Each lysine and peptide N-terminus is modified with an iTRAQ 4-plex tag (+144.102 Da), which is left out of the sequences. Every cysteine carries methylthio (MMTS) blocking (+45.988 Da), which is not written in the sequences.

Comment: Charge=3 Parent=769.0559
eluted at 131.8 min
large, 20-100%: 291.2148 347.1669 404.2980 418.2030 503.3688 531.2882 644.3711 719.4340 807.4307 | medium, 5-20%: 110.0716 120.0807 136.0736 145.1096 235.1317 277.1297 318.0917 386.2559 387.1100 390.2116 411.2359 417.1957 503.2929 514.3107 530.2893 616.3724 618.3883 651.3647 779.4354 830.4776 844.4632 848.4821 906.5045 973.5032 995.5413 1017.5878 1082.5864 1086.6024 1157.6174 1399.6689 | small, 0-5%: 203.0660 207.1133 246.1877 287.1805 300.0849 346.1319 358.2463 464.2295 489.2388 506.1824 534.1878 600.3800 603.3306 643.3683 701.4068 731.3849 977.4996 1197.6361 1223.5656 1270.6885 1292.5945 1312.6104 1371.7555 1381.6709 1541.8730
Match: SDAILYVSDDSFETDVLK
Assignment confidence: 0.99
PTMs: only the fixed ones
Chemical formula: C97[13C]6H161N21[15N]2O36
Residues the ladder does not order: S1-D2, S8-D10
What each peak is: 531.2882 (b4) | 644.3711 (b5) | 418.2030 (b3) | 291.2148 (y1) | 404.2980 (y2) | 807.4307 (b6) | 347.1669 (b2) | 719.4340 (y5) | 503.3688 (y3) | 136.0736 (imm Y) | 503.2929 (a4) | 848.4821 (y6) | 120.0807 (imm F) | 618.3883 (y4) | 906.5045 (b7) | 995.5413 (y7) | 318.0917 (int. SDD) | 779.4354 (a6) | 616.3724 (a5) | 390.2116 (a3) | 830.4776 (y6-H2O) | 1082.5864 (y8) | 1399.6689 (y11) | 145.1096 (tag ion) | 1292.5945 (b11-H2O) | 1381.6709 (y11-H2O) | 203.0660 (int. SD) | 600.3800 (y4-H2O)

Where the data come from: organism=Acidithiobacillus ferrooxidans ATCC 53993. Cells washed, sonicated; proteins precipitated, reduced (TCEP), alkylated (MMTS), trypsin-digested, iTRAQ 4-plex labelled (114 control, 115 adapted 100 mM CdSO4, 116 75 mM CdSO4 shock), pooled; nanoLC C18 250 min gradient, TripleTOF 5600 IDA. Sample conditions: strain: ATCC 53993; material: cells; itraq mix: control (114), adapted to 100 mM CdSO4 (115), 60 min shock in 75 mM CdSO4 (116). The protease used was trypsin. Instrument = TripleTOF 5600.